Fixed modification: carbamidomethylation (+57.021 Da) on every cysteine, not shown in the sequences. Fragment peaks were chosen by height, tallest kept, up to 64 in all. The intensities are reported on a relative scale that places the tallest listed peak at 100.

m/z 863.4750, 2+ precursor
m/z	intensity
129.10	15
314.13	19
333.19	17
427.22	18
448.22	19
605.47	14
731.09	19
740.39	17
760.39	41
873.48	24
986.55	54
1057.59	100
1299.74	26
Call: TPDLK(gg)ALLNVVDSAR, probability 99%
PTMs: a diglycine remnant of ubiquitin on K5
Formula: C74H128N22O25
Mass error: -3.9 ppm
Stretches of unproven order: T1-D3, N9-V11, S13-R15
Fragment annotation: 314.13 b3; 333.19 y3; 427.22 b4; 448.22 y4; 740.39 b6; 760.39 y7; 873.48 y8; 986.55 y9; 1057.59 y10; 1299.74 y11

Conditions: Origin (species): Mus musculus. Experimental condition: material: macrophages; treatment: vehicle (PBS); extract: K-ε-GG ubiquitin remnant peptide enrichment. The peptides come from proteins digested with trypsin. Fragmentation by HCD; spectra measured on Q Exactive.